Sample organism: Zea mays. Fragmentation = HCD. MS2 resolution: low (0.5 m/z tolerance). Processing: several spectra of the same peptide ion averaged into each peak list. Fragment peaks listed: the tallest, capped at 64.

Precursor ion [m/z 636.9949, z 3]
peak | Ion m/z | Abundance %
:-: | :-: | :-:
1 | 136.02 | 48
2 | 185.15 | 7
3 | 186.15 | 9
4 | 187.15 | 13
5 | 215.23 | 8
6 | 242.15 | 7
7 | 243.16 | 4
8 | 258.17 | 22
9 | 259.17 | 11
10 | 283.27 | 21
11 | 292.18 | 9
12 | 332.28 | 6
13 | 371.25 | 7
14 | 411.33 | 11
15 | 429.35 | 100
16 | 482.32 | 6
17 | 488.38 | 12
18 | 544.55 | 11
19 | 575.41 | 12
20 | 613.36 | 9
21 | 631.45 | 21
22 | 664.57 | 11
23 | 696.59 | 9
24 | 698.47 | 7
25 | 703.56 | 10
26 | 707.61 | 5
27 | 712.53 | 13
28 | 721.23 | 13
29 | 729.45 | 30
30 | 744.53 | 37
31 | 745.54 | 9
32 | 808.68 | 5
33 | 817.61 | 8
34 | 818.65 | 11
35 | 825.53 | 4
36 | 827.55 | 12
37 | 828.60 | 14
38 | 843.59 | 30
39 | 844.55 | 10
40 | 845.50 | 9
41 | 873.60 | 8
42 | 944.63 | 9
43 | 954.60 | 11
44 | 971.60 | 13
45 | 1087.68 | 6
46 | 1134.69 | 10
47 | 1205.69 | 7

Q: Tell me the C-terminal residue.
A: Residue: lysine (K).

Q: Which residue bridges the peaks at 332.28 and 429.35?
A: The separation is 97.07, consistent with proline (P) at residue mass 97.05.

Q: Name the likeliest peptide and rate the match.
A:
1. FQELGEAYQVLSDPGKK (0.99)

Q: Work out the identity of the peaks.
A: 136.02 imm Y, 215.23 y4^2+, 258.17 b2-H2O or y2-NH3, 332.28 y3, 411.33 y4-H2O, 429.35 y4, 544.55 y5, 575.41 b5, 613.36 y6-H2O, 631.45 y6, 696.59 y13^2+, 744.53 y7, 745.54 y7 isotope, 808.68 y15-H2O^2+, 817.61 y15^2+, 825.53 y8-H2O, 843.59 y8, 844.55 y8 isotope, 954.60 y9-NH3, 971.60 y9, 1134.69 y10, 1205.69 y11

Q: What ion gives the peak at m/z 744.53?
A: m/z 744.53 is assigned as y7, that is, the last 7 residues (LSDPGKK), charge 1+.